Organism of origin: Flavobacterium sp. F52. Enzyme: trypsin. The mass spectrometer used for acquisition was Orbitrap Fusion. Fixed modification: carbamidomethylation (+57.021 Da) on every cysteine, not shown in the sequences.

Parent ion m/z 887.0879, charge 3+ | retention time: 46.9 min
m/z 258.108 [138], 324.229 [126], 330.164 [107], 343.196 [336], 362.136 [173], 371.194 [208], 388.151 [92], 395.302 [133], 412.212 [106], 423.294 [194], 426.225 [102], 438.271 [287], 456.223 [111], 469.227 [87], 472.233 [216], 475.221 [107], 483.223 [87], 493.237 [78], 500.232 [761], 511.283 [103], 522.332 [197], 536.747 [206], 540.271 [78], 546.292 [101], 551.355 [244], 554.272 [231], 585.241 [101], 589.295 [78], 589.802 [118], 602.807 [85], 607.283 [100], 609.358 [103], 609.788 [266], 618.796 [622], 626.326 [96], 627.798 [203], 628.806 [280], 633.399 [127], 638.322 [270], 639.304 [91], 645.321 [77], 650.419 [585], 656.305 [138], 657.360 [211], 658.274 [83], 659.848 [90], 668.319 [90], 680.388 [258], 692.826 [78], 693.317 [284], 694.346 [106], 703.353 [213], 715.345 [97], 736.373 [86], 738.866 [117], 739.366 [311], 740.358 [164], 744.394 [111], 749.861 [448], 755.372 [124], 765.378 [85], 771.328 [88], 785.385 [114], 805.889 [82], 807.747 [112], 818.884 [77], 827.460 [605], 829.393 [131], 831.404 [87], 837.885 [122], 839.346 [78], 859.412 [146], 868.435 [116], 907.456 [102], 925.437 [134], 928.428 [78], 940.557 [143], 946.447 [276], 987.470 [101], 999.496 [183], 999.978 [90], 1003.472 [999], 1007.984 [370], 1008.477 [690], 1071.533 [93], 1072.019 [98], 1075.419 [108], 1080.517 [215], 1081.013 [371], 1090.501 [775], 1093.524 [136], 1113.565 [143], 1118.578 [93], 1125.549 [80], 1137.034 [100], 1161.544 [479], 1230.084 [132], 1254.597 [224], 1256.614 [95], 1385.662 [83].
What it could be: {"AEGLEPAAWVTEMLASGSDSFYTVK": "secure, 99%"}
Mods: none
Calculated monoisotopic mass: 2658.2523 Da
Mass error: -3.9 ppm
Intensity explained: 40%
Backbone bonds with an ion: 17 of 24
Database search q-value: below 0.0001
Neutral mass: 2658.242 Da
Order not fixed by the main ion series: A1-E2, P6-A7, V10-T11, F21-K25
Ion assignments: b3+ at 258.108, internal VTE at 330.164, a4+ at 343.196, internal TEM at 362.136, b4+ at 371.194, internal TEML at 475.221, y9-H2O++ at 493.237, b5+ at 500.232, y10-H2O++ at 536.747, internal PAAWVT at 626.326, y12-H2O++ at 628.806, y5+ at 657.360, b7+ at 668.319, y13-H2O++ at 694.346, b8+ at 739.366, y6+ at 744.394, y7+ at 859.412, b9+ at 925.437, y8-H2O+ at 928.428, y8+ at 946.447, y18-H2O++ at 987.470, y9+ at 1003.472, y20-H2O++ at 1071.533, y20-NH3++ at 1072.019, y20++ at 1080.517, y20++ isotope at 1081.013, y10+ at 1090.501, b11+ at 1125.549, y11+ at 1161.544, y23++ at 1230.084, b12+ at 1254.597, y12-H2O+ at 1256.614, b13+ at 1385.662